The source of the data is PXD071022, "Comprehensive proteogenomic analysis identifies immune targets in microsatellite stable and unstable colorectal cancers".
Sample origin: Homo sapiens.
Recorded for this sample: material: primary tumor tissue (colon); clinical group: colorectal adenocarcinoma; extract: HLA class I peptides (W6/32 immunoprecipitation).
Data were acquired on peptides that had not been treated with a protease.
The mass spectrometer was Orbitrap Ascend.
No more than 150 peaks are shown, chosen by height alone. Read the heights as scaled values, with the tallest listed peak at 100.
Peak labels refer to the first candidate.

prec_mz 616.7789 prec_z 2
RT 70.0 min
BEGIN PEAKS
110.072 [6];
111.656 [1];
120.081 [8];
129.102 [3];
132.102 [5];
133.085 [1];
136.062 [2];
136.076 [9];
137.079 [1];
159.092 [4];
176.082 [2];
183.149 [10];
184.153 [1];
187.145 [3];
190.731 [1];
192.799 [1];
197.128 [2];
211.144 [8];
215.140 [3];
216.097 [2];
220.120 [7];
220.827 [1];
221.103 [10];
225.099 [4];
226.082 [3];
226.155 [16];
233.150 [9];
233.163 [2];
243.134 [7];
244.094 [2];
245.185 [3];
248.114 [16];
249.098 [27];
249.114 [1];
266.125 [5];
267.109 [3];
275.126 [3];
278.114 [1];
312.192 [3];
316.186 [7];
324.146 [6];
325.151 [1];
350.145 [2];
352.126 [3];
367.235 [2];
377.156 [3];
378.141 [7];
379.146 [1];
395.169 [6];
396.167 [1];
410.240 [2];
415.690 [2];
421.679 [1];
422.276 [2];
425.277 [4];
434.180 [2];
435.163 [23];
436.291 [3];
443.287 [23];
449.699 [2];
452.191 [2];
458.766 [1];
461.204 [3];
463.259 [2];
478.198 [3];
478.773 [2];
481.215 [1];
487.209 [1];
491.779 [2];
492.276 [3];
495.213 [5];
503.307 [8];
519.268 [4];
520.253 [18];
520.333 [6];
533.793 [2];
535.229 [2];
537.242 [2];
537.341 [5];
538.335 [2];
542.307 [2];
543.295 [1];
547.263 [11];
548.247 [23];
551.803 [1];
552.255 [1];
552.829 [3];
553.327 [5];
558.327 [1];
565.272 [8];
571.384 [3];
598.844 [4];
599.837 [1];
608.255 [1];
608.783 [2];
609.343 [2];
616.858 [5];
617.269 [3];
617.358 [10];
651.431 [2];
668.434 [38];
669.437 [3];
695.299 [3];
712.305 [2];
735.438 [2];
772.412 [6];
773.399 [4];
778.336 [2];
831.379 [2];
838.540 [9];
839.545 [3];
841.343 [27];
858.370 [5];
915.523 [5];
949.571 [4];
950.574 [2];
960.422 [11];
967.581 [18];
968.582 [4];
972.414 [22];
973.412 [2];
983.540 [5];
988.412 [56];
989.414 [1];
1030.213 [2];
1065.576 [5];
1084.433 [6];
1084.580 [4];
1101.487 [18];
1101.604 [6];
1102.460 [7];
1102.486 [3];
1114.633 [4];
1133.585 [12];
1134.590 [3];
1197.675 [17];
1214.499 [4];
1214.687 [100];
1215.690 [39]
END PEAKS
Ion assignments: 110.072: immonium H | 120.081: immonium F | 132.102: y1 | 136.076: immonium Y | 137.079: immonium Y 13C | 159.092: immonium W | 243.134: y2-18 | 324.146: b2 | 325.151: b2 13C | 461.204: b3 | 478.198: b7-17^2 | 858.370: b6 | 972.414: b7 | 973.412: b7 13C | 1084.433: b8-17
Proposed peptide: WHHSFYNEL - 90%
Modifications: none | Calculated monoisotopic mass: 1231.5411 Da | Bonds covered: 5 of 8 | Neutral mass: 1231.543 Da | Order not shown by the fragments: W1-H2, S4-Y6
Likely co-fragmented peptide: QHEGLPKPLTL [z=2] - 233.150: y2 | 266.125: b2 | 395.169: b3 | 443.287: y4 | 452.191: b4 | 565.272: b5 | 571.384: y5 | 668.434: y6 | 838.540: y8 | 967.581: y9 | 1101.604: b10